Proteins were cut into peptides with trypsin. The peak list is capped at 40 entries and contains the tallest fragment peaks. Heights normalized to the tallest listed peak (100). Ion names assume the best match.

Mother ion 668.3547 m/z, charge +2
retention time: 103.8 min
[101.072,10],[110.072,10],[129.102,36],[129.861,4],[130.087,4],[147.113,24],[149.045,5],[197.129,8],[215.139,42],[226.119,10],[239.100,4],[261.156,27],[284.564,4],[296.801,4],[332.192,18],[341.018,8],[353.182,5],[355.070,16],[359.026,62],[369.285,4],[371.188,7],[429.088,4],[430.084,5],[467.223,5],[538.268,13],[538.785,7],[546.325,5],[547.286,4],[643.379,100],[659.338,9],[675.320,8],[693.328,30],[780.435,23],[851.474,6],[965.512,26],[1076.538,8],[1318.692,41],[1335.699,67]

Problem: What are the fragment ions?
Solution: immonium Q = 101.072; immonium H = 110.072; y1-H2O = 129.102; y1-NH3 = 130.087; y1 = 147.113; a2 = 215.139; y2 = 261.156; y3 = 332.192; b3-H2O = 353.182; b3 = 371.188; b4-H2O = 467.223; b5-H2O = 538.268; y10-NH3++ = 538.785; y5 = 546.325; y10++ = 547.286; y6 = 643.379; parent-H2O++ = 659.338; b6-H2O = 675.320; b6 = 693.328; y7 = 780.435; y8 = 851.474; y9 = 965.512; y10-NH3 = 1076.538; parent = 1335.699

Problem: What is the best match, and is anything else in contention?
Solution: ELQNAHPTLANK
Probability correct: 99%

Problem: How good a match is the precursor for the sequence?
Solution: From the calculated m/z, 668.3544, an error of +0.4 ppm follows.

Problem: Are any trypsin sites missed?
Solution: None were missed.

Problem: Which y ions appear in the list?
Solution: y1, y2, y3, y5, y6, y7, y8, y9 and y10.

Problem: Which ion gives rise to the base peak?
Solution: Peak m/z 643.379 -> y6: the last 6 residues (PTLANK), charge 1+.